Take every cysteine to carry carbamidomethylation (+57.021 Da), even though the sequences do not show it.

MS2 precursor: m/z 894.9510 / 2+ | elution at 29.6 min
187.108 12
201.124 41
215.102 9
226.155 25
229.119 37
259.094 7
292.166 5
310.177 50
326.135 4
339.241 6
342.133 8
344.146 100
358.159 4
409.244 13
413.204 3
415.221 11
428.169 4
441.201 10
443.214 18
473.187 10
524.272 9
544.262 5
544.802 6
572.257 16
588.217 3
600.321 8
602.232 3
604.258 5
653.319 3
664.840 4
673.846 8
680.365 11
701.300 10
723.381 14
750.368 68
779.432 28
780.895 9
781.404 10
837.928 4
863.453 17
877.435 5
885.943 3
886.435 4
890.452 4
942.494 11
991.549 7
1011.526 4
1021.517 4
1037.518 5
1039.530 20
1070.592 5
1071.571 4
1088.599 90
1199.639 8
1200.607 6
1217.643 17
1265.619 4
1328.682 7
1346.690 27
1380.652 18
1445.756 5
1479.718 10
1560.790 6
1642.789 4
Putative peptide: DLDVEEPKLPEDVYK
Probability correct: 0.99
Modified residues: none
Elemental formula: C80H125N17O29
Theoretical neutral mass: 1787.8829 Da
Precursor mass error: +2.5 ppm
Backbone bonds with an ion: 13 of 14
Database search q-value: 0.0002
Measured neutral mass: 1787.887 Da
Marked peaks: int(DV-CO) at 187.108, a2 at 201.124, int(DV) at 215.102, int(PK) at 226.155, b2 at 229.119, int(EE) at 259.094, y2-H2O at 292.166, y2 at 310.177, b3-H2O at 326.135, int(PKL) at 339.241, b3 at 344.146, int(VEE) at 358.159, y3 at 409.244, a4 at 415.221, int(PEDV) at 441.201, b4 at 443.214, int(DVEE) at 473.187, y4 at 524.272, a5 at 544.262, y9++ at 544.802, b5 at 572.257, y10-H2O++ at 600.321, int(PEDVY) at 604.258, y5 at 653.319, y11-H2O++ at 664.840, y11++ at 673.846, int(PKLPED) at 680.365, b6 at 701.300, y12++ at 723.381, y6 at 750.368, y13++ at 780.895, y7 at 863.453, precursor-H2O++ at 885.943, precursor-NH3++ at 886.435, y8 at 991.549, b9-H2O at 1021.517, b9 at 1039.530, y9-H2O at 1070.592, y9-NH3 at 1071.571, y9 at 1088.599, y10-H2O at 1199.639, y10-NH3 at 1200.607, y10 at 1217.643, b11 at 1265.619, y11-H2O at 1328.682, y11 at 1346.690, b12 at 1380.652, y12 at 1445.756, b13 at 1479.718, y13 at 1560.790, b14 at 1642.789

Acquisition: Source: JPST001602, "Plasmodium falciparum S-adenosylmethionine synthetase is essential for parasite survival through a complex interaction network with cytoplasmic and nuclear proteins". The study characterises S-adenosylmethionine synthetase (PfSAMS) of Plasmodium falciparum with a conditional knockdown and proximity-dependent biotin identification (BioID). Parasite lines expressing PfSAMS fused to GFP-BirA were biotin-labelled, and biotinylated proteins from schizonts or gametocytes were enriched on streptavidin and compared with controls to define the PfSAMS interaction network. Sample conditions: organism: Plasmodium falciparum; strain: NF54; extract: streptavidin pull-down of biotinylated proteins; method: nanoLC-MS/MS Orbitrap Exploris 480 DDA positive mode. Proteins were subjected to digestion with trypsin. Spectra were acquired by HCD fragmentation.